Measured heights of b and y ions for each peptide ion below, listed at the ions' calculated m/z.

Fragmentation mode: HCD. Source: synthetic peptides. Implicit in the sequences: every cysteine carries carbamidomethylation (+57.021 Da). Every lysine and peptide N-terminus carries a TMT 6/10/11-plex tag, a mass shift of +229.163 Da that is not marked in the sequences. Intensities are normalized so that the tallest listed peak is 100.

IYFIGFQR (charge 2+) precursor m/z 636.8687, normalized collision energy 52
175.119=68 [y1]
303.178=11 [y2]
343.254=100 [b1]
450.246=4 [y3]
506.318=100 [b2]
620.352=5 [y5]
653.386=49 [b3]
766.470=5 [b4]
767.420=4 [y6]
823.492=5 [b5]
930.483=3 [y7]

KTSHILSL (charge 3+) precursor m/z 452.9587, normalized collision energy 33
110.071=2 [immonium H]
132.102=3 [y1]
219.134=9 [y2]
388.258=5 [b3^2]
456.787=100 [b4^2]
513.329=25 [b5^2]
569.871=6 [b6^2]
613.387=1 [b7^2]

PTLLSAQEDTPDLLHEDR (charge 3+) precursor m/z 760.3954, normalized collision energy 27
175.119=21 [y1]
278.627=9 [y4^2]
290.146=12 [y2]
391.711=16 [y6^2]
419.188=14 [y3]
428.271=6 [b2]
497.751=100 [y8^2]
541.355=25 [b3]
548.275=46 [y9^2]
556.247=32 [y4]
605.789=11 [y10^2]
654.439=44 [b4]
669.331=22 [y5]
670.310=13 [y11^2]
734.339=7 [y12^2]
782.416=17 [y6]
812.508=35 [b6]
897.442=13 [y7]
930.999=7 [b15^2]
940.567=24 [b7]
994.495=92 [y8]
995.520=40 [b16^2]
1053.034=10 [b17^2]
1069.609=11 [b8]
1095.543=17 [y9]
1184.636=16 [b9]
1210.570=17 [y10]
1285.684=18 [b10]
1339.612=16 [y11]

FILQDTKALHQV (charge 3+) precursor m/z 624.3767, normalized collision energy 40
118.086=3 [y1]
246.145=10 [y2]
377.239=35 [b1]
383.204=17 [y3]
490.323=51 [b2]
496.288=1 [y4]
513.319=1 [y7^2]
567.325=1 [y5]
603.407=35 [b3]
652.903=70 [b7^2]
688.421=100 [b8^2]
731.465=33 [b4]
744.963=44 [b9^2]
813.493=3 [b10^2]
846.492=20 [b5]
947.540=3 [b6]
1304.798=1 [b7]

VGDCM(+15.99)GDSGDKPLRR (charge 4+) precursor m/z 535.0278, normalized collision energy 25
175.119=7 [y1]
271.182=9 [y4^2]
300.210=60 [y5^3]
329.239=1 [b1]
357.559=2 [y7^3]
386.570=100 [y8^3]
443.919=5 [y10^3]
449.811=7 [y5^2]
492.931=4 [y11^3]
501.287=37 [b3]
541.357=2 [y4]
546.275=55 [y12^3]
579.351=18 [y8^2]
603.624=2 [y14^3]
636.865=8 [y9^2]
654.997=12 [b14^3]
661.318=24 [b4]
665.375=25 [y10^2]
738.893=7 [y11^2]
798.874=5 [b11^2]
980.401=28 [b7]
1239.482=12 [b10]

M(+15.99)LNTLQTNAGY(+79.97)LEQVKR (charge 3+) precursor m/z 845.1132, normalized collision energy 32
175.119=11 [y1]
266.692=6 [y2^2]
316.226=4 [y3^2]
377.206=7 [b1]
380.256=15 [y4^2]
444.777=3 [y5^2]
490.290=3 [b2]
501.319=3 [y6^2]
532.377=2 [y2]
604.333=4 [b3]
622.834=1 [y7^2]
631.445=2 [y3]
651.344=6 [y8^2]
686.863=9 [y9^2]
705.380=5 [b4]
743.884=6 [y10^2]
759.504=3 [y4]
794.408=10 [y11^2]
818.464=100 [b5]
888.546=2 [y5]
914.980=5 [y13^2]
946.523=4 [b6]
965.503=4 [y14^2]
1001.630=2 [y6]
1022.525=5 [y15^2]
1079.067=6 [y16^2]
1180.110=5 [b16^2]
1301.682=2 [y8]
1372.719=2 [y9]
1587.809=2 [y11]

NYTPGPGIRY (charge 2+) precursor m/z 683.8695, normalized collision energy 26
344.213=36 [b1]
507.276=42 [b2]
593.333=85 [b9^2]
608.324=100 [b3]
662.362=71 [y6]
759.415=83 [y7]
762.398=42 [b5]
860.462=38 [y8]
916.473=35 [b7]
1023.526=41 [y9]
1029.557=21 [b8]

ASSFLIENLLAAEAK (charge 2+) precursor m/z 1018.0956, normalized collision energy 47
301.207=57 [b1]
376.276=42 [y1]
388.239=52 [b2]
447.313=24 [y2]
475.271=93 [b3]
576.355=18 [y3]
594.345=62 [y9^2]
622.340=100 [b4]
647.393=14 [y4]
707.429=20 [y11^2]
718.430=12 [y5]
735.424=68 [b5]
831.514=5 [y6]
848.508=20 [b6]
944.598=1 [y7]
977.551=15 [b7]
1058.641=1 [y8]
1091.593=13 [b8]
1204.677=2 [b9]

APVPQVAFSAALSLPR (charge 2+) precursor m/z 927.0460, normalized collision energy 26
175.119=1 [y1]
272.172=7 [y2]
301.207=100 [b1]
385.256=2 [y3]
398.260=3 [b2]
472.288=3 [y4]
497.328=56 [b3]
585.372=2 [y5]
656.409=2 [y6]
678.885=25 [y13^2]
722.440=3 [b5]
727.446=1 [y7]
776.946=19 [y15^2]
814.478=2 [y8]
821.508=4 [b6]
892.545=2 [b7]
1032.584=5 [y10]
1131.652=2 [y11]
1356.763=9 [y13]
1552.885=4 [y15]

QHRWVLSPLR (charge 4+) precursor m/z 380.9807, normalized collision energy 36
175.119=64 [y1]
193.132=19 [y3^2]
217.801=1 [b3^3]
248.147=2 [b2^2]
279.828=12 [b4^3]
288.203=33 [y2]
326.198=100 [b3^2]
358.229=12 [b1]
385.256=68 [y3]
419.238=58 [b4^2]
468.772=52 [b5^2]
472.288=39 [y4]
495.288=7 [b2]
525.314=9 [b6^2]
585.372=6 [y5]
651.389=3 [b3]
837.468=2 [b4]

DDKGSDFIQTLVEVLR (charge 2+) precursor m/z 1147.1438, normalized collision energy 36
175.119=42 [y1]
288.203=11 [y2]
345.197=16 [b1]
387.271=26 [y3]
460.224=32 [b2]
516.314=11 [y4]
615.382=11 [y5]
668.861=11 [b8^2]
728.466=5 [y6]
732.890=21 [b9^2]
783.414=47 [b10^2]
817.482=11 [b3]
829.514=11 [y7]
839.956=21 [b11^2]
874.503=11 [b4]
889.490=26 [b12^2]
917.535=100 [y14^2]
954.012=37 [b13^2]
957.573=11 [y8]
975.049=79 [y15^2]
1003.546=16 [b14^2]
1060.088=5 [b15^2]
1070.657=5 [y9]
1076.562=53 [b6]
1217.725=68 [y10]
1223.631=11 [b7]
1336.715=11 [b8]
1464.773=11 [b9]
1476.806=16 [y13]
1834.064=5 [y14]

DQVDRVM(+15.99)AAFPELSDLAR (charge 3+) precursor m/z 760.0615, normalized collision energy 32
175.119=46 [y1]
246.156=5 [y2]
345.197=28 [b1]
359.240=100 [y3]
422.230=15 [b5^2]
450.743=21 [y8^2]
471.764=3 [b6^2]
473.256=5 [b2]
474.267=5 [y4]
524.277=5 [y9^2]
545.282=7 [b7^2]
561.299=5 [y5]
580.800=4 [b8^2]
616.319=11 [b9^2]
674.383=22 [y6]
687.351=32 [b4]
689.853=35 [b10^2]
796.417=20 [y14^2]
802.901=27 [b12^2]
859.443=5 [b13^2]
900.479=40 [y8]
903.464=4 [y16^2]
960.472=32 [b15^2]
967.494=9 [y17^2]
1017.014=5 [b16^2]
1047.547=10 [y9]
1052.533=5 [b17^2]
1118.584=5 [y10]
1189.621=3 [y11]
1378.699=2 [b10]

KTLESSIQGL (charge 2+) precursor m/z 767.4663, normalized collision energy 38
132.102=12 [y1]
189.123=6 [y2]
317.182=6 [y3]
509.321=39 [b5^2]
552.837=100 [b6^2]
587.428=8 [b1]
609.379=26 [b7^2]
673.408=24 [b8^2]
688.476=3 [b2]
701.919=6 [b9^2]
801.560=3 [b3]
930.602=6 [b4]
1017.634=5 [b5]
1104.667=13 [b6]
1217.751=4 [b7]